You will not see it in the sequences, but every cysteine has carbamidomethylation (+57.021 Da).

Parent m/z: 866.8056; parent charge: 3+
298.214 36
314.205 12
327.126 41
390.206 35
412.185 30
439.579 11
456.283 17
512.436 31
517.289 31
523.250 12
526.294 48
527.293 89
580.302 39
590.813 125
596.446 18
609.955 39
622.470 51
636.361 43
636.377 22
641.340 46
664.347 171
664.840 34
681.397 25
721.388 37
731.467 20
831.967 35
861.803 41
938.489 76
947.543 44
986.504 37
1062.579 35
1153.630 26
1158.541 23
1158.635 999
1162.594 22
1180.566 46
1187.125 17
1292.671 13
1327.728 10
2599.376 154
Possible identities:
1. ILATGPQEGAIEFIPNDTLASILSK [90%]
Modified residues: none; Matched intensity: 51%; Cleavages seen: 8 of 24; Protein: Phosphatidylinositol 3-kinase VPS34 (VPS34, P22543); Protein positions: 660-684; Observed mass: 2597.395 Da; Residues the ladder does not order: I1-A3, T4-G5, P6-Q7, E8-A10, I11-F13, P15-N16, D17-T18, L19-K25
Peak labels: 298.214 b3 | 314.205 internal SIL | 390.206 internal IEF | 412.185 internal GPQE | 456.283 b5 | 636.361 y12^2+ | 681.397 b7 | 731.467 y7 | 938.489 b10 | 947.543 y9 | 1158.635 y11 | 1162.594 b12-18

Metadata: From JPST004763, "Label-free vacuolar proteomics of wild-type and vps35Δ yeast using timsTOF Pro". In terms of species, the sample is from Saccharomyces cerevisiae. Experimental condition: strain: BY4741; material: isolated vacuoles; genotype: vps35 deletion; time: stationary phase. Protease: trypsin. MS instrument: timsTOF Pro.